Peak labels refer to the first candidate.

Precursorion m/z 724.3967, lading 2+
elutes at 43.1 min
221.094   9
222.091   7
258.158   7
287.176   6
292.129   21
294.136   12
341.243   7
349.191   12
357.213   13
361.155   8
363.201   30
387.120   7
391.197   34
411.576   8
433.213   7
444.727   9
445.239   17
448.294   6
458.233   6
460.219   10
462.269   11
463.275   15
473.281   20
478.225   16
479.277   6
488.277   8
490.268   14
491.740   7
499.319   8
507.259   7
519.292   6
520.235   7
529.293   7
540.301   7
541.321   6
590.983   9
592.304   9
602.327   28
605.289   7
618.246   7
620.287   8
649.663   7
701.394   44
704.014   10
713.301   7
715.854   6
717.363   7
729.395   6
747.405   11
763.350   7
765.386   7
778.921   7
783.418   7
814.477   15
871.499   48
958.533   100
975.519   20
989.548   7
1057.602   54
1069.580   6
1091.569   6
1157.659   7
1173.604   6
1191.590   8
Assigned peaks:
* 473.281 = y5
* 602.327 = y6
* 701.394 = y7
* 814.477 = y8
* 871.499 = y9
* 958.533 = y10
* 1057.602 = y11
* 221.094 = b2
* 292.129 = b3
* 391.197 = b4
* 490.268 = b5
* 747.405 = b8
* 975.519 = b10
* 729.395 = b8-H2O
* 363.201 = a4
* 462.269 = a5
* 357.213 = AVVS internal
Candidates, best first: {"YGAVVSGLVEALGGR": "99%"}
PTMs: none
Molecular formula: C64H106N18O20
Theoretical neutral mass: 1446.7831 Da
Cleavages seen: 9 of 14
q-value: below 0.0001
Protein's organism: Caulobacter vibrioides
Order not fixed by the main ion series: Y1-G2, A11-R15

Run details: Origin (species): Caulobacter vibrioides NA1000. The sample: strain: NA1000; material: whole cells. The digesting enzyme was trypsin. The instrument used was timsTOF Pro.